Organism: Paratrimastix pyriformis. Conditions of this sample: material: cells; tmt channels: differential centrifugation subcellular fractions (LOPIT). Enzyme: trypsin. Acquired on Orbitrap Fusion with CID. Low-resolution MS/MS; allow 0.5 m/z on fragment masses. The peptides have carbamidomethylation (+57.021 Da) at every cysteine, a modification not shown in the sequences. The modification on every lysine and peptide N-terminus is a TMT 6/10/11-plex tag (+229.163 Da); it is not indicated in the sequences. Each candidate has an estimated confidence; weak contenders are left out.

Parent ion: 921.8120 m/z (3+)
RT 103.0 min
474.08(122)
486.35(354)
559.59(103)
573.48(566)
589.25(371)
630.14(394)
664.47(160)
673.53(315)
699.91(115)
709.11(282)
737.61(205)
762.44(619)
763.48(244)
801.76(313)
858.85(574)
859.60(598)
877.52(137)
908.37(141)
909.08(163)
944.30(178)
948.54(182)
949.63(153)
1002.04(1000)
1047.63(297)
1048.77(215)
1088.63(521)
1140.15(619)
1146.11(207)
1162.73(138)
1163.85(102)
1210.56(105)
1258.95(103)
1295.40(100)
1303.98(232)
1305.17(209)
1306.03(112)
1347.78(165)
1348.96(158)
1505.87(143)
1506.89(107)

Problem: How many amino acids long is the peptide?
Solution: Residues: 21.

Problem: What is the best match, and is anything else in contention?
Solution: DEDKAQISAGQDVADFEPTLR, 99%

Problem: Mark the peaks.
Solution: 474.08 b_4^2 | 486.35 y_4 | 573.48 b_6^2 | 589.25 b_3 | 630.14 b_7^2 | 673.53 b_8^2 | 709.11 b_9^2 | 737.61 b_10^2 | 762.44 y_6 | 763.48 y_6 iso1 | 801.76 b_11^2 | 858.85 b_12^2 | 877.52 y_7 | 908.37 b_13^2 | 944.30 b_14^2 | 948.54 y_8 | 1047.63 y_9 | 1048.77 y_9 iso1 | 1162.73 y_10 | 1163.85 y_10 iso1 | 1210.56 y_20^2 | 1295.40 b_20^2 | 1347.78 y_12 | 1348.96 y_12 iso1 | 1505.87 y_14 | 1506.89 y_14 iso1

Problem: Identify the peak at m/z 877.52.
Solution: The ion y_7 accounts for m/z 877.52: the last 7 residues (DFEPTLR), charge 1+.

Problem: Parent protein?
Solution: Nucleolar protein 58 (PAPYR_4660, A0ABQ8URK7), residues 20 to 40.